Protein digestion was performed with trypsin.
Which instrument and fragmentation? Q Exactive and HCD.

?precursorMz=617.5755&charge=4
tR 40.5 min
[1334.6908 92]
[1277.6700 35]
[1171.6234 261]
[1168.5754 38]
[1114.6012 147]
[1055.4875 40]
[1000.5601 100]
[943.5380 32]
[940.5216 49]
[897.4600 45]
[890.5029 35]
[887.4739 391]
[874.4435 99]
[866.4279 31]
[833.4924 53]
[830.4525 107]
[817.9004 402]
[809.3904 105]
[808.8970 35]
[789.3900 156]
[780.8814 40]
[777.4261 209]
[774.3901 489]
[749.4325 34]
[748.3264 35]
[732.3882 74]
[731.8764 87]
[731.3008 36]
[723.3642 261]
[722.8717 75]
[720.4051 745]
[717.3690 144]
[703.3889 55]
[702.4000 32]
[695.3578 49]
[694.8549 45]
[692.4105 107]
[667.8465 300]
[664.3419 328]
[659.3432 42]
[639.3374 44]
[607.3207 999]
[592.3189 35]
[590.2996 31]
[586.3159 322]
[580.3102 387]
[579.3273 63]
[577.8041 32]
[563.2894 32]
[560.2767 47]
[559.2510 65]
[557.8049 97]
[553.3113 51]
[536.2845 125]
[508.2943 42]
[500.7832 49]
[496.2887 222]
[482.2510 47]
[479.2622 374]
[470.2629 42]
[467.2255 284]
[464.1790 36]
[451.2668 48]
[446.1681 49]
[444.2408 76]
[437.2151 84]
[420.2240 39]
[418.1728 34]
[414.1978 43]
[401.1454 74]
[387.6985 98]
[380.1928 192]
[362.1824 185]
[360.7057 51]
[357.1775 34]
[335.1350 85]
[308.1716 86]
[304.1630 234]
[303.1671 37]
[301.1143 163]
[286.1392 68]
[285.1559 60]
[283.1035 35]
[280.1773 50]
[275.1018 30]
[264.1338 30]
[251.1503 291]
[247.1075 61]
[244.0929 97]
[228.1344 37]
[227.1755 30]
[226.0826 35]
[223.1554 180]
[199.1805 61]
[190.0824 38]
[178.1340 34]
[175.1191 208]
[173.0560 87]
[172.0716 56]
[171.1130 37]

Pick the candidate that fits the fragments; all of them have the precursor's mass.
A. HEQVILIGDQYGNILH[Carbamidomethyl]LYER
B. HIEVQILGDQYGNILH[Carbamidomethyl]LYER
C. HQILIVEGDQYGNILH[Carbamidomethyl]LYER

B; HIEVQILGDQYGNILH[Carbamidomethyl]LYER.

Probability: 0.90
What each peak is:
mz,ion
171.1130,int LG
172.0716,int GN
173.0560,int GD
175.1191,y1
199.1805,int IL-CO
223.1554,a2
227.1755,int IL
228.1344,int VQ
244.0929,int DQ
251.1503,b2
280.1773,int LH[Carbamidomethyl]-CO
285.1559,int GNI
286.1392,int LGD
301.1143,int GDQ
304.1630,y2
308.1716,int LH[Carbamidomethyl]
335.1350,int YGN
357.1775,int EVQ
360.7057,b6^2
362.1824,b3-H2O
380.1928,b3
387.6985,y5^2
414.1978,int LGDQ
444.2408,y6^2
451.2668,a4
464.1790,int GDQY
467.2255,y3
470.2629,int IEVQ
479.2622,b4
500.7832,y7^2
557.8049,y8^2
577.8041,y9-NH3^2
579.3273,a5
580.3102,y4
586.3159,y9^2
590.2996,b5-NH3
607.3207,b5
667.8465,y10^2
692.4105,a6
702.4000,b6-H2O
720.4051,b6
722.8717,y11-H2O^2
723.3642,y11-NH3^2
731.8764,y11^2
774.3901,y5
780.8814,y12-NH3^2
789.3900,y12^2
808.8970,y13-H2O^2
809.3904,y13-NH3^2
817.9004,y13^2
833.4924,b7
874.4435,y14^2
887.4739,y6
890.5029,b8
1000.5601,y7
1114.6012,y8
1171.6234,y9
1334.6908,y10